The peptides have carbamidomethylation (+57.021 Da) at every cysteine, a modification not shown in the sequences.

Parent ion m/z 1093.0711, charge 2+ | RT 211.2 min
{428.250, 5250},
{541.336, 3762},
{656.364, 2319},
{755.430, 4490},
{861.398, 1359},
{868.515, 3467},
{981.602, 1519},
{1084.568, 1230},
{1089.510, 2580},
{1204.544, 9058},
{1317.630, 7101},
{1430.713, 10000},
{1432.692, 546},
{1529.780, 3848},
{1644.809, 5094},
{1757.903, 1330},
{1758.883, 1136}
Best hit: IGKEIDVLIDEVEEQGSVGR
Confidence: 90%
Modifications: none
Chemical formula: C93H157N25O35
Calculated mass: 2184.1274 Da
Precursor mass error: +0.1 ppm
Explained intensity: 95%
Cleavages seen: 7 of 19
Taxon: Pseudomonas putida
Marked peaks:
428.250	b4
541.336	b5
656.364	b6
755.430	b7
868.515	b8
981.602	b9
1084.568	prec-NH3++
1089.510	y10
1204.544	y11
1317.630	y12
1430.713	y13
1529.780	y14
1644.809	y15
1757.903	y16

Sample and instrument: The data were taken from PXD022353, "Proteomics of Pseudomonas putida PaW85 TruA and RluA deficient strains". Biological source: Pseudomonas putida KT2440. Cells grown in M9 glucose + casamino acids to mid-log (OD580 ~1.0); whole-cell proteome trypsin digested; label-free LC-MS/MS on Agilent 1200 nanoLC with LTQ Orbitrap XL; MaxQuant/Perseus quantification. Sample conditions: strain: PaW85 (KT2440 isogenic); material: whole cells; genotype: truA deletion; medium: M9 glucose + casamino acids; time: mid-log phase. Enzymatic digestion was performed using trypsin. Acquired on LTQ Orbitrap XL.